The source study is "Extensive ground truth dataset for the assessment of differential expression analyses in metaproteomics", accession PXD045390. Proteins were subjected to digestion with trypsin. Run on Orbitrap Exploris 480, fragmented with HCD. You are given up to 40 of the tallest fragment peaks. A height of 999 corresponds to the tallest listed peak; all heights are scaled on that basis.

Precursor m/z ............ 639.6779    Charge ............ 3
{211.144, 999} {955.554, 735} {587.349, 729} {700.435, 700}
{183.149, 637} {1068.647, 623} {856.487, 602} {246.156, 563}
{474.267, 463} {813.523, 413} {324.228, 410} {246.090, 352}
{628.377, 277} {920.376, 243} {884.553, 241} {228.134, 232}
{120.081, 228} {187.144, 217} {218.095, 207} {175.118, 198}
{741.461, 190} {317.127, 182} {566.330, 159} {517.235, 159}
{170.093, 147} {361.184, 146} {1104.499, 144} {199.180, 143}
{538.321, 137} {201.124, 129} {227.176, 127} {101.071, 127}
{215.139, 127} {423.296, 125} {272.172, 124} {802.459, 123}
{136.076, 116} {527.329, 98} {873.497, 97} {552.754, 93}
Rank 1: NMATGASTADLAILLIDAR
Estimated confidence: 0.99
Modified residues: none | Elemental formula: C81H141N23O28S | Calculated mass: 1916.0037 Da | Mass error: +4.3 ppm | Backbone bonds with an ion: 11 of 18 | Stretches of unproven order: N1-M2, T4-D10
Ion assignments: 175.118 y1, 246.156 y2, 361.184 y3, 474.267 y4, 587.349 y5, 700.435 y6, 813.523 y7, 884.553 y8, 246.090 b2, 317.127 b3, 920.376 b10, 1104.499 b12, 218.095 a2